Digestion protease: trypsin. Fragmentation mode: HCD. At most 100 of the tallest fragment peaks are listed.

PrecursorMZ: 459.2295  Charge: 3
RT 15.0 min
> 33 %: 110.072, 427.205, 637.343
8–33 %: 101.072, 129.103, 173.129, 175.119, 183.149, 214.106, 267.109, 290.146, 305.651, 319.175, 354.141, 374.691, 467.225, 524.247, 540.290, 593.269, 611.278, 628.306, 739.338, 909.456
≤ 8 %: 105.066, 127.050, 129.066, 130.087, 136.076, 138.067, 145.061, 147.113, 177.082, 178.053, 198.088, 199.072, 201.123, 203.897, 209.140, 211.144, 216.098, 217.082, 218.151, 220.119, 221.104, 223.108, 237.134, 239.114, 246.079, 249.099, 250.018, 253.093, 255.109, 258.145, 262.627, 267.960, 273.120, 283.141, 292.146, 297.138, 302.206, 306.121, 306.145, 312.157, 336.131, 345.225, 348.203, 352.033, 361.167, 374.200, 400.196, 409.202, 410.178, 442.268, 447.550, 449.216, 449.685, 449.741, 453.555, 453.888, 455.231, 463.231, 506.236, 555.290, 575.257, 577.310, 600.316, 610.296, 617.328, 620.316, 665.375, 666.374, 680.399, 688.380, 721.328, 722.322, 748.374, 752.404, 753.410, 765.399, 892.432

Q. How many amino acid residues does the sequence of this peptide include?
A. It contains 12 residues.

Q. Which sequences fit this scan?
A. HESLGSQPLHDR
Reliability: 99%
Not ruled out: n/a

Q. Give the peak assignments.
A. 101.072 [Q immonium]; 110.072 [H immonium]; 127.050 [GS-18 internal]; 145.061 [GS internal]; 173.129 [SL-28 internal]; 175.119 [y1]; 183.149 [PL-28 internal]; 198.088 [SQ-18 internal]; 199.072 [ES-18 internal]; 201.123 [SL internal]; 211.144 [PL internal]; 214.106 [y3^2]; 216.098 [SQ internal]; 217.082 [ES internal]; 239.114 [a2]; 249.099 [b2-18]; 253.093 [HD internal]; 258.145 [SLG internal]; 262.627 [b5^2]; 267.109 [b2]; 273.120 [y2-17]; 290.146 [y2]; 297.138 [b6-18^2]; 306.145 [b6^2]; 319.175 [y5^2]; 336.131 [b3-18]; 348.203 [PLH internal]; 354.141 [b3]; 361.167 [b7-18^2]; 374.200 [y6-18^2]; 374.691 [y6-17^2]; 410.178 [y3-17]; 427.205 [y3]; 449.216 [b4-18]; 453.555 [p-17^3]; 453.888 [p-17^3+i]; 455.231 [y8^2]; 463.231 [PLHD internal]; 467.225 [b4]; 506.236 [b5-18]; 524.247 [b5]; 540.290 [y4]; 555.290 [y10^2]; 593.269 [b6-18]; 611.278 [b6]; 620.316 [y5-17]; 637.343 [y5]; 721.328 [b7-18]; 739.338 [b7]; 748.374 [y6-17]; 765.399 [y6]; 892.432 [y8-17]; 909.456 [y8]

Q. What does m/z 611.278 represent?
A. Identity of m/z 611.278: b6 - the first 6 residues (HESLGS), charge 1+.

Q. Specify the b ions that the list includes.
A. b2, b3, b4, b5, b6 and b7.

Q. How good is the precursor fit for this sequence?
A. The error is +1.9 ppm relative to the theoretical m/z of 459.2286.